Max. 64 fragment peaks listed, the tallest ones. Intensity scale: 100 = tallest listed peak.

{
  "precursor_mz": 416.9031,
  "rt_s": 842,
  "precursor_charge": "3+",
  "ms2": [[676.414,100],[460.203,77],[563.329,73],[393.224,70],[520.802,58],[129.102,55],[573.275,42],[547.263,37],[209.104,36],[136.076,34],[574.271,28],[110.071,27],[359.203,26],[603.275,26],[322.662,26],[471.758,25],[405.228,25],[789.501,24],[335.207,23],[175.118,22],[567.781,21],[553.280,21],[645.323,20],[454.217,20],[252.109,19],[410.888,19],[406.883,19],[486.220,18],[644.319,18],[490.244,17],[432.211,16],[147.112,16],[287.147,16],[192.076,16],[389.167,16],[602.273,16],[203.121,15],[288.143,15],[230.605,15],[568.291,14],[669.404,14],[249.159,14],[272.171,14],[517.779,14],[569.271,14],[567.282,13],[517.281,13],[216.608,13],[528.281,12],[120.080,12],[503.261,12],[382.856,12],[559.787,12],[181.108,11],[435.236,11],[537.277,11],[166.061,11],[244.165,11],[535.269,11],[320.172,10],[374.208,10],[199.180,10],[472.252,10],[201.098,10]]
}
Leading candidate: AHGGHILYRPK (0.99)
Calculated monoisotopic mass: 1247.6887 Da
Precursor error: -1.0 ppm
Matched intensity: 46%
Bonds covered: 7 of 10
Annotation:
147.11: y1+ +K
244.17: y2+ +P
563.33: y4+ +YR
676.41: y5+ +L
789.50: y6+ +I
520.80: y9++ +GGH
393.22: y10+++ +H
209.10: b2+ +AH
460.20: b5+ +GGH
230.61: b5++
287.15: b6++ +I
129.10: y1-H2O+
181.11: a2+
432.21: a5+
252.11: internal HGG
389.17: internal HGGH
110.07: Imm-H
136.08: Imm-Y

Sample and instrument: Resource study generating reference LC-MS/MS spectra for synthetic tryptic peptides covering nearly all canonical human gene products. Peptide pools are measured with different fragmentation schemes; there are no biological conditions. Recorded for this sample: run type: standard. Peptides were fragmented with HCD. These are synthetic peptides, not a digest.